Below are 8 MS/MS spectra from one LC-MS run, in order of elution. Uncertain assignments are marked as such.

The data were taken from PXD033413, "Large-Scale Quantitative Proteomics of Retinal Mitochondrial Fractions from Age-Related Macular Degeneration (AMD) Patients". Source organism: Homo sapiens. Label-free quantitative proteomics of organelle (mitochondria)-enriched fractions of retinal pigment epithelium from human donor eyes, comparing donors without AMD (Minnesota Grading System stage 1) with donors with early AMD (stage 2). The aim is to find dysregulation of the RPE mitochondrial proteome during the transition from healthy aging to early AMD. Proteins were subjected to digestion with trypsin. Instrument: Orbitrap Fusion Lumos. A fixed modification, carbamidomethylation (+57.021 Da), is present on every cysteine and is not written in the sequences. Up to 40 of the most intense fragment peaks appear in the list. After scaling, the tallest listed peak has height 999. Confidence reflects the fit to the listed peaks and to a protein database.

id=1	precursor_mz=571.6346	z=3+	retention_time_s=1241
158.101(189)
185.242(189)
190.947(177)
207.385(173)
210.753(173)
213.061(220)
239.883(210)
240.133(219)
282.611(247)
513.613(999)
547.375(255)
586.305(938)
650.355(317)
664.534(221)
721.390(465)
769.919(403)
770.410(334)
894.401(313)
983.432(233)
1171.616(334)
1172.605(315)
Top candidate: SSPAAKPGSTPSRPSSAK [60%]
Fragment matches:
240.133  internal PAA
513.613  y16(3+)
586.305  y12(2+)
650.355  y13(2+)
721.390  y15(2+)
769.919  y16(2+)
1171.616  y12

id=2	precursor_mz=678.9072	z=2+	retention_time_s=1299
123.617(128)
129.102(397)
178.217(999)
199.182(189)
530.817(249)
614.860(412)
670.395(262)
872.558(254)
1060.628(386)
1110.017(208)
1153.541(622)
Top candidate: KPAPPRPKPPSGK [90%]
From protein: Epidermal growth factor receptor substrate 15-like 1 (EPS15L1, Q9UBC2)
Protein's organism: Homo sapiens
Order taken from the database: P2-A3, P4-K8, P9-K13
Fragment matches:
129.102  y1-H2O
530.817  y10(2+)
614.860  y12(2+)
670.395  parent-NH3(2+)
872.558  b8
1060.628  y10

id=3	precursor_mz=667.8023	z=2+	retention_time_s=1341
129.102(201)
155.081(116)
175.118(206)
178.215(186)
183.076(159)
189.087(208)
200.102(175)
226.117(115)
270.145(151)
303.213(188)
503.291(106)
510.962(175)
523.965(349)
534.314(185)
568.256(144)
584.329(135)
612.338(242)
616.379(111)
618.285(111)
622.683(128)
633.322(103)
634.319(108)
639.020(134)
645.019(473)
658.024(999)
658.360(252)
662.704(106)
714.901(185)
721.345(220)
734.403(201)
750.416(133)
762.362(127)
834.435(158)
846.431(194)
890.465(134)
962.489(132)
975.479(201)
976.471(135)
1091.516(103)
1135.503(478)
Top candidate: AQCEDDLAEKR [99%]
From protein: Aspartyl/asparaginyl beta-hydroxylase (ASPH, Q12797)
Protein's organism: Homo sapiens
Order taken from the database: A1-Q2, A8-E9
Fragment matches:
175.118  y1
183.076  b2-NH3
200.102  b2
303.213  y2
503.291  y4
568.256  y9(2+)
616.379  y5
846.431  y7
975.479  y8
1135.503  y9
Further peaks fit a co-eluting peptide: ATAEQISSQTGNK (2+, m/z 667.83): y6 634.319, y7 721.345, y8 834.435, y9 962.489

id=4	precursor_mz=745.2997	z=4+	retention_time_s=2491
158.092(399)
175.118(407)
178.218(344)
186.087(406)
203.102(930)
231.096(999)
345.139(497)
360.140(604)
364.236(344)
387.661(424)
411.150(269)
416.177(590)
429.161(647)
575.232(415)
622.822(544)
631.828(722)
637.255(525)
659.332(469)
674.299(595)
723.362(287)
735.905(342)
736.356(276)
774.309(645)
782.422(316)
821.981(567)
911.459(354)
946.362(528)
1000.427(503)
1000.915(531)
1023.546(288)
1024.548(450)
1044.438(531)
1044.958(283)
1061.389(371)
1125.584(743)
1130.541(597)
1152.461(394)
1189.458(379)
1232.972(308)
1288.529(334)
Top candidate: TENAVCGCSPGHFCIVQDGDHCAACR [99%]
From protein: Tumor necrosis factor receptor superfamily member 14 (TNFRSF14, Q92956)
Protein's organism: Homo sapiens
Order taken from the database: T1-E2, G7-S9, P10-I15, G19-D20, C22-C25
Fragment matches:
158.092  y1-NH3
175.118  y1
186.087  internal NA
203.102  a2
231.096  b2
345.139  b3
387.661  y6(2+)
416.177  b4
637.255  y5
774.309  y6
821.981  y21(3+)
946.362  y8
1000.427  y17(2+)
1061.389  y9
1152.461  y20(2+)
1189.458  y10
1288.529  y11

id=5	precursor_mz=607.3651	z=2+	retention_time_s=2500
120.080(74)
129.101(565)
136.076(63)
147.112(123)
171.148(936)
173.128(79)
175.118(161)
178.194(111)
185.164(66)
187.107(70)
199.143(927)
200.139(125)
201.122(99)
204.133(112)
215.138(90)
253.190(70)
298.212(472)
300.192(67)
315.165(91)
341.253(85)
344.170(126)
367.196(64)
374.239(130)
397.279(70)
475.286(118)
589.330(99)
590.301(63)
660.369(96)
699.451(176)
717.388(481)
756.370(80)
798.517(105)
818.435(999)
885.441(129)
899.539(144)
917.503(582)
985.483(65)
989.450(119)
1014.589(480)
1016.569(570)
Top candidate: AKDTVQLVIAR [90%]
From protein: Multiple PDZ domain protein (MPDZ, O75970)
Protein's organism: Homo sapiens
Order taken from the database: A1-K2, Q6-A10
Fragment matches:
175.118  y1
200.139  b2
315.165  b3
699.451  y6
798.517  y7
1014.589  y9
Further peaks fit a co-eluting peptide: VVVVTGANTGIGK (2+, m/z 607.86): y1 147.112, b2 199.143, y2 204.133, b3 298.212, y4 374.239, b4 397.279, y5 475.286, y6 589.330, y7 660.369, y8 717.388, y9 818.435, y10 917.503, y11 1016.569

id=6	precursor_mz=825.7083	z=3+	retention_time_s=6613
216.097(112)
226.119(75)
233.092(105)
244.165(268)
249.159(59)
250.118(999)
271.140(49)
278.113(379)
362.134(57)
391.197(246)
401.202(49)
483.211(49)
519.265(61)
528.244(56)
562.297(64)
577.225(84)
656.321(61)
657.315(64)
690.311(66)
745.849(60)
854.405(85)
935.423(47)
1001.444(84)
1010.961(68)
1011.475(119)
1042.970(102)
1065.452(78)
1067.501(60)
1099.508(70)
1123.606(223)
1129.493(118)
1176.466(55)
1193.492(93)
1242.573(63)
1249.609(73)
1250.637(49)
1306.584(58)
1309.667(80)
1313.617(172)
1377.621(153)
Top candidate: NYISQYSEIAIQMM(ox)MHM(ox)QPK [40%]; or NYISQYSEIAIQMMM(ox)HM(ox)QPK [30%]; or NYISQYSEIAIQM(ox)MMHM(ox)QPK [25%]
From protein: Prosaposin (PSAP, P07602)
Protein's organism: Homo sapiens
Fragment matches, taking the likeliest candidate:
216.097  internal SQ
226.119  internal QP
244.165  y2
250.118  a2
278.113  b2
391.197  b3
401.202  internal SEIA
519.265  y4
656.321  y5
745.849  y12(2+)
935.423  y15(2+)
1001.444  y8-CH4SO
1042.970  y17(2+)
1065.452  y8
1099.508  y18(2+)
1129.493  y9-CH4SO
1176.466  y9-NH3
1193.492  y9
1242.573  y10-CH4SO
1306.584  y10
1313.617  y11-CH4SO
1377.621  y11

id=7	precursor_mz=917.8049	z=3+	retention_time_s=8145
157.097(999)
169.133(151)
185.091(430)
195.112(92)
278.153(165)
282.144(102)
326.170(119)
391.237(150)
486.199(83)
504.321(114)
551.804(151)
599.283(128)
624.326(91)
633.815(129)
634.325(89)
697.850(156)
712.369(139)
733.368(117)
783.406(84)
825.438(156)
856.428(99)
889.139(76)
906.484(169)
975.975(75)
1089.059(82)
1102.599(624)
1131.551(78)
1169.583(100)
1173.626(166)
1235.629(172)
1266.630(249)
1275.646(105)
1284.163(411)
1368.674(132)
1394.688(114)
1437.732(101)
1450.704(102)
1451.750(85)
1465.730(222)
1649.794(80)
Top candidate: SPPPLCRPLVSMDQAPVECILLMK [90%]
From protein: Retinal guanylyl cyclase 1 (GUCY2D, Q02846)
Protein's organism: Homo sapiens
Order taken from the database: S1-P2, P4-D13, P16-V17, E18-I20, M23-K24
Fragment matches:
157.097  a2
185.091  b2
195.112  internal PP
278.153  y2
282.144  b3
326.170  internal PVE
391.237  y3
486.199  internal PVEC
504.321  y4
551.804  y9(2+)
599.283  internal PVECI
624.326  internal PPLCR
712.369  internal PVECIL
906.484  y7
1102.599  y9
1173.626  y10
1235.629  y21(2+)
1275.646  y22-NH3(2+)
1284.163  y22(2+)
1450.704  b13
1649.794  b15

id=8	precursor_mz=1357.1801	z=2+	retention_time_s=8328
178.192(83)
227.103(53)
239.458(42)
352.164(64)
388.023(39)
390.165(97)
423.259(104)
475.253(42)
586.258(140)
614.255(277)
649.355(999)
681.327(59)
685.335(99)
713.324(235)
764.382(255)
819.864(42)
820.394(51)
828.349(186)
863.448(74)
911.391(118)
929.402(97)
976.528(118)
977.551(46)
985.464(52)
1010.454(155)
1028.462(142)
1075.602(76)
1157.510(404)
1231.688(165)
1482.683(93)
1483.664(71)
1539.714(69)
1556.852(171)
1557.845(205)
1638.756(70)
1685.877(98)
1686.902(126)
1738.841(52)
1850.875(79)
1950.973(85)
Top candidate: DFVDHVDTVEPIDGVVLVDPEYLK [99%]
From protein: Arrestin-C (ARR3, P36575)
Protein's organism: Homo sapiens
Order taken from the database: D1-H5, P11-D13, P20-E21, Y22-K24
Fragment matches:
227.103  internal EP
390.165  internal PEY
423.259  y3
586.258  a5
614.255  b5
649.355  y5
713.324  b6
764.382  y6
828.349  b7
863.448  y7
911.391  b8-H2O
929.402  b8
976.528  y8
1010.454  b9-H2O
1028.462  b9
1075.602  y9
1157.510  b10
1231.688  y11
1482.683  b13
1539.714  b14
1556.852  y14
1557.845  y14 iso1
1638.756  b15
1685.877  y15